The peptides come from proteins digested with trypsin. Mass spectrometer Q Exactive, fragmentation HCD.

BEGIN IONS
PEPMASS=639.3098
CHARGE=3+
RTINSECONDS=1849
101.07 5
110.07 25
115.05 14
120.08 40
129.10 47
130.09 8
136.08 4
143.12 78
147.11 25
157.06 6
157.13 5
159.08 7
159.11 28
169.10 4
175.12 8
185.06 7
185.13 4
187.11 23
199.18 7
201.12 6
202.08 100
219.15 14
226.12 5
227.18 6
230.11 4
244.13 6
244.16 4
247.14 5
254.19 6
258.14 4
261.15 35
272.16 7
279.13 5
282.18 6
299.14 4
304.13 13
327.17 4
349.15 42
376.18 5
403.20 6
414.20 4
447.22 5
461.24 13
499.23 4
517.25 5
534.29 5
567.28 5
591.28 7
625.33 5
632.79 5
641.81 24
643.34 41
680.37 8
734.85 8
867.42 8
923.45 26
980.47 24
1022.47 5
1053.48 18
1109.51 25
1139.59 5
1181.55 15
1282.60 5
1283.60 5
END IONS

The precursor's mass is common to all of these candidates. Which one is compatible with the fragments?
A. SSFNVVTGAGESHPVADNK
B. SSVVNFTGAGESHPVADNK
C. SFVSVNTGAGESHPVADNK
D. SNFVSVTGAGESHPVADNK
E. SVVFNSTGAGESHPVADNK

Option D: SNFVSVTGAGESHPVADNK. Matching the b and y ions to the spectrum gives 11 for A, 11 for B, 11 for C, 14 for D and 12 for E.

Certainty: firm, 99%
Peaks accounted for:
y1	147.11
y2	261.15
y3	376.18
y4	447.22
y6	643.34
y8	867.42
y10	1053.48
y12	1181.55
y12(2+)	591.28
y13	1282.60
y13(2+)	641.81
y15(2+)	734.85
b2	202.08
b3	349.15
y1-18	129.10
y1-17	130.09
y2-17	244.13
y6-18	625.33
y13-18(2+)	632.79
b2-17	185.06
b5-18	517.25
int(TG)	159.08
int(VS-28)	159.11
int(VS-18)	169.10
int(VS)	187.11
int(VT)	201.12
int(FV-28)	219.15
int(TGA)	230.11
int(FV)	247.14
int(VTG)	258.14
H immonium	110.07
F immonium	120.08
y13 13C	1283.60